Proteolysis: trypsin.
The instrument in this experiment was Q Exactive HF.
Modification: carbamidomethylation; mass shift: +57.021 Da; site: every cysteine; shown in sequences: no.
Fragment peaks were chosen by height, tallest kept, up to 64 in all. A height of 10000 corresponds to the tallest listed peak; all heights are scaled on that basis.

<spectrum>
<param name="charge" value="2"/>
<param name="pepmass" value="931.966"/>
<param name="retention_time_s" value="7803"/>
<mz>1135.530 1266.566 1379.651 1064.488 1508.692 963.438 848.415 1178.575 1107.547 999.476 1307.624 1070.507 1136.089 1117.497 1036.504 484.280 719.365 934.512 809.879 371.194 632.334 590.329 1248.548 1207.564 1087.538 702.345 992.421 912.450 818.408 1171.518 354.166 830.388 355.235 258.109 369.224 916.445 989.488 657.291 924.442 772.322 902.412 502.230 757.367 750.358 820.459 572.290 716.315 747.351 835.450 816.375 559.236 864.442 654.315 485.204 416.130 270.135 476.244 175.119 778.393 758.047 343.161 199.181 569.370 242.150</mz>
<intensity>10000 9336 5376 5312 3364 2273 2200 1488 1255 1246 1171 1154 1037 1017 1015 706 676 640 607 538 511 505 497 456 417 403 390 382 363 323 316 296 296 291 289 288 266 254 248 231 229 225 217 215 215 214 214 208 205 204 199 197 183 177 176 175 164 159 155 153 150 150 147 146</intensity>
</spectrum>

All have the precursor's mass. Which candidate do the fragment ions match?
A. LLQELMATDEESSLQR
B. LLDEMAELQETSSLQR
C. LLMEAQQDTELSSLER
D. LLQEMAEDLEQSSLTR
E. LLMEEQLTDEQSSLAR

Answer A: LLQELMATDEESSLQR. Tally of matched b and y ions: 12 for A, 2 for B, 1 for C, 5 for D and 1 for E.

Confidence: 0.99
Matched peaks:
y1 175.119
a2 199.181
internal-LQ 242.150
internal-QE 258.109
b3 355.235
internal-LQE 371.194
b4 484.280
y5 590.329
y6-NH3 702.345
y6 719.365
y14-H2O++ 809.879
y7 848.415
y8 963.438
y9 1064.488
y10 1135.530
y11-H2O 1248.548
y11 1266.566
y12 1379.651
y13 1508.692